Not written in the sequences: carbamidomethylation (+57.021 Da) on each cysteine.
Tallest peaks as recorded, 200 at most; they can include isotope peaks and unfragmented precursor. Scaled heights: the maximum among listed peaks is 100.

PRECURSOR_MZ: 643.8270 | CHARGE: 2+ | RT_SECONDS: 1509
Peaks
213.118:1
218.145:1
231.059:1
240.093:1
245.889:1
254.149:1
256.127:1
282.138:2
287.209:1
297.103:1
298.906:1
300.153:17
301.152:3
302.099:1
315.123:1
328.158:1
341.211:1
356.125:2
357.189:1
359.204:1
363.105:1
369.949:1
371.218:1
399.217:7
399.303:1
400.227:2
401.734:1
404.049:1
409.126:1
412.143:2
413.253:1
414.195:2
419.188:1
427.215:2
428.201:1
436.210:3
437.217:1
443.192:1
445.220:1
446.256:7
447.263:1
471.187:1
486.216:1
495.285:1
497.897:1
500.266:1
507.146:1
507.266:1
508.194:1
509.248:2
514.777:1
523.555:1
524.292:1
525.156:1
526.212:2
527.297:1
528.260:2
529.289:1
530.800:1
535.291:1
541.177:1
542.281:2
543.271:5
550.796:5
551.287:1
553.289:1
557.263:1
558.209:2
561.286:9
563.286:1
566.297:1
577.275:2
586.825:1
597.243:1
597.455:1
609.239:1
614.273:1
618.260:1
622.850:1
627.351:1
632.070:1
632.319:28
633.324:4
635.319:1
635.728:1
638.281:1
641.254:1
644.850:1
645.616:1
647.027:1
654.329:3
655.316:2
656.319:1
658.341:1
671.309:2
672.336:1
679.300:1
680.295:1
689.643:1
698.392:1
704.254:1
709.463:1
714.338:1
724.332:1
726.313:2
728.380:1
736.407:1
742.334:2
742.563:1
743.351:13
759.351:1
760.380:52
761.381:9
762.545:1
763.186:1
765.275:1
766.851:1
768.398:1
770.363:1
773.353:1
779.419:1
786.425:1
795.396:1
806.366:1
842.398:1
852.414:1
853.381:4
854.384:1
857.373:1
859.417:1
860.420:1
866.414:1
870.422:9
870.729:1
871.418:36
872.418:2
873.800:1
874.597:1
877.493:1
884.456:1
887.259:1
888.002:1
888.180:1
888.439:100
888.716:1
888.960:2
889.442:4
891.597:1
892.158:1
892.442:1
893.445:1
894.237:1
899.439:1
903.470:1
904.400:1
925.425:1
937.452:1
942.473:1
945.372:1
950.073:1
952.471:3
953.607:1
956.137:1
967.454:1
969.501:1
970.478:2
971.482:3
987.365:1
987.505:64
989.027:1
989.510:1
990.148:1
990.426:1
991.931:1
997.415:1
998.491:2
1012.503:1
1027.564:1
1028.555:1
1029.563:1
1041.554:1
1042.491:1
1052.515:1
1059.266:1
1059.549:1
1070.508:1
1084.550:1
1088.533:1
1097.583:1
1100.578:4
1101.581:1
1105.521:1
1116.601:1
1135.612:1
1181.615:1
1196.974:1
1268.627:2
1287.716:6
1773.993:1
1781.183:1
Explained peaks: 218.15 = y2; 231.06 = int. DD; 282.14 = b3-H2O; 300.15 = b3; 328.16 = int. QQA; 399.22 = b4; 436.21 = y8-NH3^2; 446.26 = y4; 447.26 = y4 13C; 542.28 = y10-NH3^2; 543.27 = y5-H2O; 550.80 = y10^2; 561.29 = y5; 632.32 = y6; 633.32 = y6 13C; 635.32 = p-NH3^2; 743.35 = y7-NH3; 760.38 = y7; 761.38 = y7 13C; 870.42 = y8-H2O; 871.42 = y8-NH3; 872.42 = y8-NH3 13C; 888.44 = y8; 889.44 = y8 13C; 969.50 = y9-H2O; 970.48 = y9-NH3; 987.51 = y9; 1100.58 = y10; 1101.58 = y10 13C
Assignment: DALVQQADDLAK
Probability correct: 99%
Close rivals: none found
Modified residues: none | Molecular formula: C54H91N15O21 | Theoretical neutral mass: 1285.6514 Da | Backbone bonds with an ion: 8 of 11 | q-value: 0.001 | Protein: V-type proton ATPase subunit C (PDIGIT_LOCUS7317, A0A9W4UE56) | Location: 54-65 | Organism: Periconia digitata | Order not fixed by the main ion series: D1-A2, D9-L10, A11-K12

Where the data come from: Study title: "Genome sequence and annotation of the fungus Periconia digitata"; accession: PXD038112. Sampled organism(s): Periconia digitata. Sample conditions: strain: Y3 (CNCM I-4278); material: mycelium. Enzyme: trypsin. Instrument = timsTOF Pro.